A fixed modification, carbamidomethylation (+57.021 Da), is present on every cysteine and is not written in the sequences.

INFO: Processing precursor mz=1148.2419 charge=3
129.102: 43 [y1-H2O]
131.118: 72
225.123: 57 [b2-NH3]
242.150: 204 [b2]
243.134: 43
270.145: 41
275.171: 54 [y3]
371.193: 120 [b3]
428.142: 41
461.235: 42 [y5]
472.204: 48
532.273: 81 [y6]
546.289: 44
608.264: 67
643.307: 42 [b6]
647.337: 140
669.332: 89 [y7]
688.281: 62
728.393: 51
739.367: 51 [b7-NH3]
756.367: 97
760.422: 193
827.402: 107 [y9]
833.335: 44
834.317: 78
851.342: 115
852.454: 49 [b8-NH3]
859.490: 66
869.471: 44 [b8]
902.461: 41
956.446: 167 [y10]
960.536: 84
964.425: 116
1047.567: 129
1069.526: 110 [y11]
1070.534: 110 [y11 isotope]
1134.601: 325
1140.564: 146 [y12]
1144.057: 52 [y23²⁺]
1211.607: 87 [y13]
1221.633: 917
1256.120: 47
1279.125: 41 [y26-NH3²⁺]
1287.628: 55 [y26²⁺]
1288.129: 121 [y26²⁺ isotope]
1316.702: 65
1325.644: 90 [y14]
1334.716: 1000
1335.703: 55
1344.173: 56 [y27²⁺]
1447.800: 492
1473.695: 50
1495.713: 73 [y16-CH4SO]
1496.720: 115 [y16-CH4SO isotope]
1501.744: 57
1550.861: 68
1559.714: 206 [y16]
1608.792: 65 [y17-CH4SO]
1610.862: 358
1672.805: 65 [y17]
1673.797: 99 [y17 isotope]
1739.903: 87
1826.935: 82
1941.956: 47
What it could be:
  LQEANSLISSIASQTNLLSM(+15.99)NAAIEASHAGEAGK, probability 0.99
Modified residues: oxidation on M20; Monoisotopic mass: 3441.7046 Da; Precursor error: -0.2 ppm; Share of listed intensity explained: 34%; Bonds covered: 18 of 33; Order not shown by the fragments: L1-Q2, A4-S6, S9-I11, A12-L17, S19-M20, A26-S27, G30-E31, A32-K34

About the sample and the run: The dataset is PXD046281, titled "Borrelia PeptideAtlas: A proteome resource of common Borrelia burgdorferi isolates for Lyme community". This one is from Borreliella burgdorferi. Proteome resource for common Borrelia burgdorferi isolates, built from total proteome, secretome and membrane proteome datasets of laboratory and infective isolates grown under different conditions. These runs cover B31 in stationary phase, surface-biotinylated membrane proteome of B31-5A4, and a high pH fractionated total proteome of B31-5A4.